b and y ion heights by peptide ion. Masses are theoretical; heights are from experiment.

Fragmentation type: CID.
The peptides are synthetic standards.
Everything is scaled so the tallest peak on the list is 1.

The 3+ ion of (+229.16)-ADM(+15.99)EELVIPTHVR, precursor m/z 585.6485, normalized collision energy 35
mz=274.187, ab=0.020, assignment=y2
mz=305.177, ab=0.160, assignment=y5^2
mz=361.719, ab=0.120, assignment=y6^2
mz=411.246, ab=0.180, assignment=y3
mz=416.234, ab=0.020, assignment=b2
mz=467.795, ab=0.490, assignment=y8^2
mz=512.294, ab=0.050, assignment=y4
mz=532.317, ab=0.020, assignment=y9^2
mz=563.270, ab=0.040, assignment=b3
mz=609.347, ab=1.000, assignment=y5
mz=670.356, ab=0.010, assignment=y11^2
mz=692.312, ab=0.050, assignment=b4
mz=722.431, ab=0.270, assignment=y6
mz=727.869, ab=0.080, assignment=y12^2
mz=790.913, ab=0.010, assignment=b12^2
mz=821.499, ab=0.330, assignment=y7
mz=934.583, ab=0.300, assignment=y8
mz=1033.507, ab=0.190, assignment=b7
mz=1146.591, ab=0.050, assignment=b8

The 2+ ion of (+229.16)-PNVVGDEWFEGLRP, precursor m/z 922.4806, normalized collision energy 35
mz=327.223, ab=0.020, assignment=b1
mz=441.266, ab=0.160, assignment=b2
mz=442.277, ab=0.300, assignment=y4
mz=540.334, ab=0.250, assignment=b3
mz=571.320, ab=0.030, assignment=y5
mz=639.403, ab=0.250, assignment=b4
mz=696.424, ab=0.060, assignment=b5
mz=718.388, ab=0.070, assignment=y6
mz=811.451, ab=0.840, assignment=b6
mz=864.949, ab=1.000, assignment=b13^2
mz=904.468, ab=0.260, assignment=y7
mz=940.494, ab=0.220, assignment=b7
mz=1033.510, ab=0.590, assignment=y8
mz=1126.573, ab=0.120, assignment=b8
mz=1148.537, ab=0.060, assignment=y9
mz=1205.559, ab=0.270, assignment=y10
mz=1273.641, ab=0.080, assignment=b9
mz=1304.627, ab=0.220, assignment=y11
mz=1402.684, ab=0.200, assignment=b10
mz=1403.695, ab=0.240, assignment=y12
mz=1459.706, ab=0.040, assignment=b11
mz=1517.738, ab=0.030, assignment=y13
mz=1572.790, ab=0.030, assignment=b12

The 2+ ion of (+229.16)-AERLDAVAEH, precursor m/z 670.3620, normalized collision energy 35
mz=285.119, ab=0.040, assignment=y2
mz=301.207, ab=0.030, assignment=b1
mz=321.148, ab=0.020, assignment=y6^2
mz=356.156, ab=0.130, assignment=y3
mz=407.735, ab=0.210, assignment=b5^2
mz=430.250, ab=0.080, assignment=b2
mz=443.253, ab=0.060, assignment=b6^2
mz=455.225, ab=0.040, assignment=y4
mz=492.787, ab=0.150, assignment=b7^2
mz=526.262, ab=0.300, assignment=y5
mz=528.306, ab=0.280, assignment=b8^2
mz=586.351, ab=0.050, assignment=b3
mz=592.827, ab=1.000, assignment=b9^2
mz=641.289, ab=0.020, assignment=y6
mz=699.435, ab=0.030, assignment=b4
mz=754.373, ab=0.030, assignment=y7
mz=814.462, ab=0.730, assignment=b5
mz=885.499, ab=0.120, assignment=b6
mz=910.474, ab=0.070, assignment=y8
mz=984.568, ab=0.270, assignment=b7
mz=1039.517, ab=0.050, assignment=y9
mz=1055.605, ab=0.260, assignment=b8
mz=1184.647, ab=0.750, assignment=b9

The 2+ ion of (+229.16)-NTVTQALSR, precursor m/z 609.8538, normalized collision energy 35
mz=175.119, ab=0.090, assignment=y1
mz=262.151, ab=0.090, assignment=y2
mz=344.213, ab=0.463, assignment=b1
mz=375.235, ab=0.104, assignment=y3
mz=445.261, ab=0.433, assignment=b2
mz=446.272, ab=0.209, assignment=y4
mz=544.329, ab=0.776, assignment=b3
mz=574.331, ab=0.134, assignment=y5
mz=645.377, ab=0.269, assignment=b4
mz=675.378, ab=0.612, assignment=y6
mz=773.435, ab=0.552, assignment=b5
mz=774.447, ab=0.642, assignment=y7
mz=844.473, ab=1.000, assignment=b6
mz=875.495, ab=0.791, assignment=y8
mz=957.557, ab=0.687, assignment=b7
mz=1044.589, ab=0.507, assignment=b8

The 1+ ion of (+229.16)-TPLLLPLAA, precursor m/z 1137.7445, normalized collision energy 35
mz=331.218, ab=0.020, assignment=b1
mz=371.229, ab=0.020, assignment=y4
mz=541.355, ab=0.120, assignment=b3
mz=654.439, ab=0.460, assignment=b4
mz=767.523, ab=1.000, assignment=b5
mz=807.534, ab=0.080, assignment=y8
mz=864.576, ab=0.030, assignment=b6
mz=977.660, ab=0.140, assignment=b7
mz=1048.697, ab=0.290, assignment=b8

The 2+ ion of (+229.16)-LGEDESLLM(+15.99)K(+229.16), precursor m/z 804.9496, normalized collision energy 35
mz=343.254, ab=0.010, assignment=b1
mz=376.276, ab=0.020, assignment=y1
mz=523.311, ab=0.010, assignment=y2
mz=529.318, ab=0.010, assignment=b3
mz=633.826, ab=0.040, assignment=y9^2
mz=644.345, ab=0.060, assignment=b4
mz=773.388, ab=1.000, assignment=b5
mz=965.554, ab=0.030, assignment=y6
mz=973.504, ab=0.010, assignment=b7
mz=1080.581, ab=0.010, assignment=y7
mz=1086.588, ab=0.020, assignment=b8
mz=1266.645, ab=0.020, assignment=y9